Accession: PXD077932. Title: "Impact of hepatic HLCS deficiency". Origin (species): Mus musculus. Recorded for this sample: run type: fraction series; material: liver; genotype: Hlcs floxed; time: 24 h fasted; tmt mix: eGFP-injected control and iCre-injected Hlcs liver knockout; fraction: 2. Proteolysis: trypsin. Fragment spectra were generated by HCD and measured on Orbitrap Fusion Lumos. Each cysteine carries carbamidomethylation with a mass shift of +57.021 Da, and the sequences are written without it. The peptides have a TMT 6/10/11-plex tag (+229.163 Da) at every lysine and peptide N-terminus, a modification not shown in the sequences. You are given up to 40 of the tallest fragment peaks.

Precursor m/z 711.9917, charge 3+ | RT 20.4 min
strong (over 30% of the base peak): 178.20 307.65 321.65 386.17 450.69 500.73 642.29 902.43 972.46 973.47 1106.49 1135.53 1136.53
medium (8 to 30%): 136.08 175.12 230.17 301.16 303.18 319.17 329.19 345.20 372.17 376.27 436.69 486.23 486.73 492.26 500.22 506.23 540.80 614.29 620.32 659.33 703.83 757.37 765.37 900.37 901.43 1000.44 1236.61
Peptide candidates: {"DCHEEVYAGSHQYPGR": "99%"}
Molecular formula: C88[13C]4H133N26[15N]O30S | Share of listed intensity explained: 50% | Bonds covered: 12 of 15 | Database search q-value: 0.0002 | Source protein: Golgi resident protein GCP60 (Acbd3, Q8BMP6) | Protein positions: 483-498 | Organism: Mus musculus | Observed mass: 2132.953 Da | Residues the ladder does not order: C2-H3, G9-S10, P14-G15
Assigned peaks:
136.08  Imm-Y
175.12  y1
230.17  tag ion
321.65  b3²⁺
329.19  y3
345.20  b1
386.17  b4²⁺
450.69  b5²⁺
492.26  y4
500.22  b6²⁺
614.29  a3
620.32  y5
642.29  b3
757.37  y6
900.37  b5
901.43  y8
972.46  y9
1135.53  y10
1136.53  y10 M+1